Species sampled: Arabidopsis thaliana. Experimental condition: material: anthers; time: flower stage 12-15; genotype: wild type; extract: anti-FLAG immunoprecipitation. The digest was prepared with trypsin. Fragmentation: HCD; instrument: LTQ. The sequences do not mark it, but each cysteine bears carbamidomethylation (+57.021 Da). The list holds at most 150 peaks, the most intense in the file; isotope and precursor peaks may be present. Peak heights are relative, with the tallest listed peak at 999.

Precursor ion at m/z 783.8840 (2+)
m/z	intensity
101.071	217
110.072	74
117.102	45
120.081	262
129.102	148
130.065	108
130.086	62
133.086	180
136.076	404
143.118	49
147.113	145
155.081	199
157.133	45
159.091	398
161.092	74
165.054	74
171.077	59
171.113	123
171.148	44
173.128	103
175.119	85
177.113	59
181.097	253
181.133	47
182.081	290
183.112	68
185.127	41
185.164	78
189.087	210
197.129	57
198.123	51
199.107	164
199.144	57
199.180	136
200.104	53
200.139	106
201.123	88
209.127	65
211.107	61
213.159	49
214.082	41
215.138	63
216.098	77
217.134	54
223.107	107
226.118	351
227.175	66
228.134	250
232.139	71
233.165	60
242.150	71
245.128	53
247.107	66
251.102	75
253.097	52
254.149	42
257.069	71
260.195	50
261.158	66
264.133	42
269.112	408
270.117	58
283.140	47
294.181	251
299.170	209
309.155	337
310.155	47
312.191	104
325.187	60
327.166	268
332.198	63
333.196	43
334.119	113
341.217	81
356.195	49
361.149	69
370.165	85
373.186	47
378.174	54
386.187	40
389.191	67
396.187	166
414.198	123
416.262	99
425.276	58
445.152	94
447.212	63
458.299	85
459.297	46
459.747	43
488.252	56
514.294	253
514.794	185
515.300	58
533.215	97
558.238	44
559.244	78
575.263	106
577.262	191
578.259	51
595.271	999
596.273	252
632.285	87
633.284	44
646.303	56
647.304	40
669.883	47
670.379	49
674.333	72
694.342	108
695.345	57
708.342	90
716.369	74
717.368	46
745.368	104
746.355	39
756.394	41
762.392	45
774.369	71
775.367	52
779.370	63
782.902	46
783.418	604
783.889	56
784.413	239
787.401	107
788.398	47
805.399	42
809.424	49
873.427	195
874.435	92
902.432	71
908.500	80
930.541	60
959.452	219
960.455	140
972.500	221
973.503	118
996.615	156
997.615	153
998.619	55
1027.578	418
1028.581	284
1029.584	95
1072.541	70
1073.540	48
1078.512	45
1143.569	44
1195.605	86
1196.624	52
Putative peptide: VAQWM(ox)LQVPGATSY (near certain, 98%)
Modified residues: oxidation on M5
Calculated mass: 1565.7548 Da
Mass error: -0.9 ppm
Backbone bonds with an ion: 8 of 13
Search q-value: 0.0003
Measured neutral mass: 1565.753 Da
Marked peaks: 101.071 = Imm-Q, 136.076 = Imm-Y, 143.118 = a2, 159.091 = Imm-W, 171.113 = b2, 182.081 = y1, 226.118 = internal-PGA, 251.102 = y2-H2O, 254.149 = internal-VPG, 269.112 = y2, 270.117 = y2 iso1, 299.170 = b3, 325.187 = internal-QVP, 327.166 = internal-PGAT, 341.217 = internal-LQV, 414.198 = internal-PGATS, 488.252 = internal-M(ox)LQV, 533.215 = internal-AQWM(ox), 575.263 = internal-QWM(ox)L, 577.262 = y6-H2O, 595.271 = y6, 596.273 = y6 iso1, 632.285 = b5, 633.284 = b5 iso1, 694.342 = y7, 695.345 = y7 iso1, 745.368 = b6, 783.889 = precursor++, 809.424 = b7-CH4SO, 873.427 = b7, 874.435 = b7 iso1, 908.500 = b8-CH4SO, 972.500 = b8, 973.503 = b8 iso1